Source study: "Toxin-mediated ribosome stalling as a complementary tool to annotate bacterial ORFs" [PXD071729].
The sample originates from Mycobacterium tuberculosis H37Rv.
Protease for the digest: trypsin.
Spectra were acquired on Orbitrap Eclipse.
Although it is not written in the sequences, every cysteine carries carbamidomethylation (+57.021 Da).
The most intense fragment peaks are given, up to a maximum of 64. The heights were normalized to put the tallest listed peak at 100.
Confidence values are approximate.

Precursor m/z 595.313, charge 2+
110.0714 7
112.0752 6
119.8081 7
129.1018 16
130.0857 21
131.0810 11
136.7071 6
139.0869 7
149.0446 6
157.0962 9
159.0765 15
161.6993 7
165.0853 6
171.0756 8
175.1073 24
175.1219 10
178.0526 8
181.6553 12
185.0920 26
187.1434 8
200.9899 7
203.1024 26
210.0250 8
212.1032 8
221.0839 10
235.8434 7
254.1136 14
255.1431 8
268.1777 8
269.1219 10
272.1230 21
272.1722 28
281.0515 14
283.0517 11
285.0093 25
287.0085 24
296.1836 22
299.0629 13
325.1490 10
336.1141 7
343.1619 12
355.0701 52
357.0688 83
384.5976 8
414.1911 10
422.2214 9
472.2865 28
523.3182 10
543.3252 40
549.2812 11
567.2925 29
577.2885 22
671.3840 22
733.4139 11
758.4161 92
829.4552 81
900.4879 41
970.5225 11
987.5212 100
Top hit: TTSAASQASLPR
Confidence in the match: very high, 99%
Competing matches: none
Mods: none
Chemical formula: C48H84N16O19
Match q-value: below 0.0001
From protein: HTH-type transcriptional regulator EthR (ethR, P9WMC1)
Organism: Mycobacterium tuberculosis
Measured neutral mass: 1188.611 Da
Order taken from the database: S9-L10
Assigned peaks:
110.0714 7 none
112.0752 6 none
119.8081 7 none
129.1018 16 none
130.0857 21 none
131.0810 11 int. SA-CO
136.7071 6 none
139.0869 7 none
149.0446 6 none
157.0962 9 none
159.0765 15 int. SA
161.6993 7 none
165.0853 6 none
171.0756 8 none
175.1073 24 a(2)
175.1219 10 y(1)
178.0526 8 none
181.6553 12 none
185.0920 26 b(2)-H2O
187.1434 8 none
200.9899 7 none
203.1024 26 b(2)
210.0250 8 none
212.1032 8 none
221.0839 10 none
235.8434 7 none
254.1136 14 none
255.1431 8 y(2)-NH3
268.1777 8 none
269.1219 10 none
272.1230 21 b(3)-H2O
272.1722 28 y(2)
281.0515 14 none
283.0517 11 none
285.0093 25 none
287.0085 24 none
296.1836 22 none
299.0629 13 none
325.1490 10 none
336.1141 7 none
343.1619 12 b(4)-H2O
355.0701 52 none
357.0688 83 none
384.5976 8 none
414.1911 10 none
422.2214 9 none
472.2865 28 y(4)
523.3182 10 none
543.3252 40 y(5)
549.2812 11 none
567.2925 29 none
577.2885 22 none
671.3840 22 y(6)
733.4139 11 none
758.4161 92 y(7)
829.4552 81 y(8)
900.4879 41 y(9)
970.5225 11 none
987.5212 100 y(10)